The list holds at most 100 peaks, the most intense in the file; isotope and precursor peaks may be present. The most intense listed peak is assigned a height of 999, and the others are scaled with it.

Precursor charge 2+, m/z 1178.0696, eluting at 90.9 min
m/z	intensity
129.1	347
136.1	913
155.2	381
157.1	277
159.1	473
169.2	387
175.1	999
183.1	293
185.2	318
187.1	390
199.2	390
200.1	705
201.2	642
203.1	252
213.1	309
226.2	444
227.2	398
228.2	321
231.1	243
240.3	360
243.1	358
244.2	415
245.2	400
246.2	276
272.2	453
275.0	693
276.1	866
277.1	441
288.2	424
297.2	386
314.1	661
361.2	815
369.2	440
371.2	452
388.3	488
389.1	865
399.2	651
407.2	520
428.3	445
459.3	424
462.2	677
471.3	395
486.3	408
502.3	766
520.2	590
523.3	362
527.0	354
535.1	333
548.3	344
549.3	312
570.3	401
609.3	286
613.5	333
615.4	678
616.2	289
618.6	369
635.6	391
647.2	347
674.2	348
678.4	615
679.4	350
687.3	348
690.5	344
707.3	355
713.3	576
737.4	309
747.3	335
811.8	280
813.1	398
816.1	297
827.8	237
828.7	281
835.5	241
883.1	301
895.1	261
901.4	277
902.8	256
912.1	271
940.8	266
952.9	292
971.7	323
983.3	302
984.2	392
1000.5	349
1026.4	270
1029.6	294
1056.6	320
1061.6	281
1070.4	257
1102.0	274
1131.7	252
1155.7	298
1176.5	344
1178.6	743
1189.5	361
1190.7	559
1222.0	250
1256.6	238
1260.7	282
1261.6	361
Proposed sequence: SGMIMVDPTYAGQLNVTDTVSR (confidence 99%)
Modifications: none
Monoisotopic mass: 2354.1246 Da
Precursor error: +0.0 ppm
Share of listed intensity explained: 21%
Cleavages seen: 9 of 21
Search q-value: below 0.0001
Protein: Linear gramicidin synthetase subunit D (mps2, Q3L891)
Neutral mass: 2354.125 Da
Stretches of unproven order: S1-M3, V6-Y10, G12-V16, T17-D18, V20-S21
Annotation: 175.1 (y1+ +R); 361.2 (y3+ +VS); 462.2 (y4+ +T); 678.4 (y6+ +TD); 1189.5 (y11+); 1260.7 (y12+ +A); 984.2 (y18++); 276.1 (b3+ +SGM); 389.1 (b4+ +I); 520.2 (b5+ +M); 157.1 (y1-H2O+); 371.2 (b4-H2O+); 136.1 (immonium Y); 679.4 (y6+ 13C)

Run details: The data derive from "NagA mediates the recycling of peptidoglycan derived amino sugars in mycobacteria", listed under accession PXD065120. Species sampled: Mycolicibacterium smegmatis. Conditions of this sample: material: whole cells; medium: Middlebrook 7H9; time: mid-exponential phase (OD600 0.8); genotype: wild type. Digestion enzyme: trypsin. MS/MS acquired on Orbitrap Fusion. MS2 resolution: low (0.5 m/z tolerance).